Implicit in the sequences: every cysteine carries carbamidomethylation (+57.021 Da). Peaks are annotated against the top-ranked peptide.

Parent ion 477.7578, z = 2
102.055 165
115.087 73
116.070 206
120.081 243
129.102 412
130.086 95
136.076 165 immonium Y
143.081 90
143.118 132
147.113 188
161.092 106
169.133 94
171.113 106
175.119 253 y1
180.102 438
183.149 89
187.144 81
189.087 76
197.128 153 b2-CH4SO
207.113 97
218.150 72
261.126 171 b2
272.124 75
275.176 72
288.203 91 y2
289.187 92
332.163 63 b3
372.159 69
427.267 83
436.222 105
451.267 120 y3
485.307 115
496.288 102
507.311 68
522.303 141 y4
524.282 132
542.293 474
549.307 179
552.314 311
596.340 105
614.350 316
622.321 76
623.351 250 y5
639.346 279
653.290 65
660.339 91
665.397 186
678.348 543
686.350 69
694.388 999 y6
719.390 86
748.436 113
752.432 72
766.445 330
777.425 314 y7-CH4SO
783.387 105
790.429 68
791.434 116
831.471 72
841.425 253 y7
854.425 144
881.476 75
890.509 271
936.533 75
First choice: IM[+15.9949]ATAYLR - very strong
Modifications: oxidation on M2; Formula: C42H71N11O12S; Calculated monoisotopic mass: 953.5004 Da; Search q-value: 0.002

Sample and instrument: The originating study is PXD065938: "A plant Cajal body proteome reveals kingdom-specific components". Origin (species): Nicotiana benthamiana. The sample: material: leaf nuclear fractions and isolated Cajal bodies; extract: fluorescence-activated sorted nuclei and particles, crosslink reversed; method: label-free, Orbitrap Exploris 480, top20 HCD; pooled peak list. Digestion enzyme: trypsin. Charge deconvolution was applied to those fragments whose charge was readable.